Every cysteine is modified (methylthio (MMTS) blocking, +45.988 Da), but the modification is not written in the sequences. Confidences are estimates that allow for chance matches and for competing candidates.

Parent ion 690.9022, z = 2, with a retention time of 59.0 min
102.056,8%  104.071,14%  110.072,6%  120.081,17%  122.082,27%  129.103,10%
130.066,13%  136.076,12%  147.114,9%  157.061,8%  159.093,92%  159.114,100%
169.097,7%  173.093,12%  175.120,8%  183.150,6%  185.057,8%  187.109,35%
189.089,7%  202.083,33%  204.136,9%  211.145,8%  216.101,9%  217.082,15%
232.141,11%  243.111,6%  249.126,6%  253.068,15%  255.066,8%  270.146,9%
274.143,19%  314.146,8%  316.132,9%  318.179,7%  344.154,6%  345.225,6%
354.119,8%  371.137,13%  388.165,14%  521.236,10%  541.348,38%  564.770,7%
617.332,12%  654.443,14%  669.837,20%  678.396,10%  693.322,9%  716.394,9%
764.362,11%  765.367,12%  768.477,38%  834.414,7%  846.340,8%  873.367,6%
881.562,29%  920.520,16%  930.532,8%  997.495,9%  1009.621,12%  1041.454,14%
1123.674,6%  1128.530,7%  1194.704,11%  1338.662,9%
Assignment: SVANQLNLPVLGR (almost certain, 99%)
PTMs: none
Elemental formula: C60H105N19O18
Calculated monoisotopic mass: 1379.7885 Da
Mass error: +1.0 ppm
Matched intensity: 33%
Backbone bonds with an ion: 9 of 12
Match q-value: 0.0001
Protein: 3-ketoacyl-CoA thiolase, peroxisomal (POT1, P27796)
Taxon: Saccharomyces cerevisiae
Explained peaks:
* 159.114 = a2
* 169.097 = b2-H2O
* 175.120 = y1
* 187.109 = b2
* 232.141 = y2
* 314.146 = int. ANQ
* 345.225 = y3
* 541.348 = y5
* 768.477 = y7
* 881.562 = y8
* 1009.621 = y9
* 1123.674 = y10
* 1194.704 = y11

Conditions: Taxonomy: Saccharomyces cerevisiae. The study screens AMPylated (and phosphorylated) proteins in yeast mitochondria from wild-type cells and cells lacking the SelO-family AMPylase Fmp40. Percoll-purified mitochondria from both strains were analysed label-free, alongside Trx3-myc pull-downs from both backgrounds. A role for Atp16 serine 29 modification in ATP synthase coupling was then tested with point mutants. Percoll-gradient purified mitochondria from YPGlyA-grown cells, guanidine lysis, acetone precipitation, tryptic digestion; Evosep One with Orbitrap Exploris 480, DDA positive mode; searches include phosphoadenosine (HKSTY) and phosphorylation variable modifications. For digestion, trypsin was used.